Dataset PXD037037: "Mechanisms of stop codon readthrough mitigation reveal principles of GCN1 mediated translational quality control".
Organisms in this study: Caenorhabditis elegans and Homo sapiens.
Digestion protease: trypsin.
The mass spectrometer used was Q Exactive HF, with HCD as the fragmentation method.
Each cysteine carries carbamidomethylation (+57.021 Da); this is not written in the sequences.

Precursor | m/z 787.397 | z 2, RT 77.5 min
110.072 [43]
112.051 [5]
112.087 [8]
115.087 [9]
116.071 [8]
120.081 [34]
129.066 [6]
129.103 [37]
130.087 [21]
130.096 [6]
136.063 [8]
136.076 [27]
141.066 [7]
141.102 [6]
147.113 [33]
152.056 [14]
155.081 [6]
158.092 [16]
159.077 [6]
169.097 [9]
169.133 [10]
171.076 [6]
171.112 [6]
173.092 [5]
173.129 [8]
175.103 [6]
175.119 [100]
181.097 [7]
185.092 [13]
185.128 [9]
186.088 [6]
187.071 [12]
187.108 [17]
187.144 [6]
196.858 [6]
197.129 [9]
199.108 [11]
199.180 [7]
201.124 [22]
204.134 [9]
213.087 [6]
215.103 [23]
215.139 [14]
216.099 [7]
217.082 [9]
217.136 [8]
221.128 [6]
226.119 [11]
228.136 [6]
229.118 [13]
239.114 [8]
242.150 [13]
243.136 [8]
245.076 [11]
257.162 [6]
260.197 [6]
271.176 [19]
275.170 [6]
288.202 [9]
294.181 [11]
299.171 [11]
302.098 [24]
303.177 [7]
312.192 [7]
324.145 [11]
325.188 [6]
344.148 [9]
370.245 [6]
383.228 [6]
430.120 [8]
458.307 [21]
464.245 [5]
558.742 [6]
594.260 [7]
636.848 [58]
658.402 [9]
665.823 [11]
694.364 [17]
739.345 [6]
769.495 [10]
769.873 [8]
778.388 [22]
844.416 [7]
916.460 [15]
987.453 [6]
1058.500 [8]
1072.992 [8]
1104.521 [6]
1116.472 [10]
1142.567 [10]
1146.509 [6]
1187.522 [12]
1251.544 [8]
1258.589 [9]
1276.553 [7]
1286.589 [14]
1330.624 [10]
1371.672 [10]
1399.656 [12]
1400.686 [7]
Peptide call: GEDLSREEAEAVLR 0.99
Modifications: none | Monoisotopic mass: 1572.7744 Da | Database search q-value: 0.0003 | Protein: Proteasome subunit beta (pbs-7, P90868) | Location: 173-186 | Species: Caenorhabditis elegans | Observed mass: 1572.779 Da | Order not fixed by the main ion series: G1-E2, L4-R6, E7-A9
Fragment matches: [(175.119, "y1"), (636.848, "y11++"), (302.098, "b3"), (778.388, "prec-H2O++"), (458.307, "y4"), (271.176, "y2-NH3"), (694.364, "y12++"), (158.092, "y1-NH3"), (916.460, "y8"), (1286.589, "b12"), (1187.522, "b11"), (187.071, "b2"), (1399.656, "b13"), (1371.672, "a13"), (1142.567, "y10-NH3"), (1116.472, "b10"), (288.202, "y2"), (1258.589, "a12"), (112.087, "Imm-R-NH3"), (594.260, "b11++"), (370.245, "y3-NH3"), (987.453, "b9"), (558.742, "b10++"), (159.077, "a2")]